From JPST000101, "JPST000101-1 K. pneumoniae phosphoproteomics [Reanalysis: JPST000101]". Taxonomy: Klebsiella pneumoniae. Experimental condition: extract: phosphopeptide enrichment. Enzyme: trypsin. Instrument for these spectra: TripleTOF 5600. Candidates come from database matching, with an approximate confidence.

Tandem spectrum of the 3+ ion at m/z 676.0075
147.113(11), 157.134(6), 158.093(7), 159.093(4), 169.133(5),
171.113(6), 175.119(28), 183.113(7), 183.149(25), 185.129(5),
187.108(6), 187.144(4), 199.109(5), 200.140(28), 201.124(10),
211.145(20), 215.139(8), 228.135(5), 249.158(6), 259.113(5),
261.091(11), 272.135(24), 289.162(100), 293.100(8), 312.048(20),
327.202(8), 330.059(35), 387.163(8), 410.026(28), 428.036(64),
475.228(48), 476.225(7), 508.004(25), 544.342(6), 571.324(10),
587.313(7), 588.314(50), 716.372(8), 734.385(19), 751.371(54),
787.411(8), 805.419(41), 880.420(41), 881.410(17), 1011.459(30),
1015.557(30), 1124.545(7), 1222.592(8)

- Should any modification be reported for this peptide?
  No, there is none to report.

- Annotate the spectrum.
  157.134 = internal-IA-CO; 158.093 = y1-NH3; 175.119 = y1; 183.149 = internal-PL-CO; 185.129 = internal-IA; 187.108 = internal-SV; 211.145 = internal-PL; 261.091 = internal-ME; 272.135 = y2-NH3; 289.162 = y2; 387.163 = y3-NH3; 475.228 = y4; 571.324 = b5; 588.314 = y5; 716.372 = b6-H2O; 734.385 = b6; 751.371 = y6; 787.411 = b7-H2O; 805.419 = b7; 880.420 = y7; 1011.459 = y8; 1015.557 = b9; 1124.545 = y9

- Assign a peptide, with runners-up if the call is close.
  KQQSVYAPLMEYIADNR
ID confidence: 0.99

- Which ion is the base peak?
  The peak at m/z 289.162 is y2: the last 2 residues (NR), charge 1+.

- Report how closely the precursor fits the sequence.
  Expected m/z 676.0069; deviation +0.8 ppm.

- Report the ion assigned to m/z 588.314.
  The peak at m/z 588.314 is y5: the last 5 residues (IADNR), charge 1+.